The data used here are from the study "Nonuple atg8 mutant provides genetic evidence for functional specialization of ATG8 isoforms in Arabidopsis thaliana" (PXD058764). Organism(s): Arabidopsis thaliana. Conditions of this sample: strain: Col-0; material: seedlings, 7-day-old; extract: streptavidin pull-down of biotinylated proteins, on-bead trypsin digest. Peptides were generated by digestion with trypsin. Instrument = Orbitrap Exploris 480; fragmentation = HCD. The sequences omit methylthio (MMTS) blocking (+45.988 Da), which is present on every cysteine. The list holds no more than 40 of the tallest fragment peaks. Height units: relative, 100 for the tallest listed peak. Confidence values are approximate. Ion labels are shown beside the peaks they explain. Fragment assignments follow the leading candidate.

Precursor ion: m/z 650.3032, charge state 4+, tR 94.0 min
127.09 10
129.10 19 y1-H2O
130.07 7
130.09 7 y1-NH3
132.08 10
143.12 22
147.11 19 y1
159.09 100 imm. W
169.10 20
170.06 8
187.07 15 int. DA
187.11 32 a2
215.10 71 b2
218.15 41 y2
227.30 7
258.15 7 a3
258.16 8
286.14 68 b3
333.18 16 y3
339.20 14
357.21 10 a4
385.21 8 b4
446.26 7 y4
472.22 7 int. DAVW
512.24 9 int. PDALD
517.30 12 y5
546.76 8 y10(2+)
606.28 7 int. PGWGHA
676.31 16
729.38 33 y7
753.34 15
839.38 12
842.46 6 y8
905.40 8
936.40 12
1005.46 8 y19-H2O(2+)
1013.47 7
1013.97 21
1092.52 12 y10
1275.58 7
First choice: VDAVWPGWGHASENPELPDALDAK, carrying an aluminium ion in place of three protons (+23.958 Da) at an undetermined site
Chance of being right: 0.40
Competing matches: another sequence or form, 0.60
Observed mass: 2597.184 Da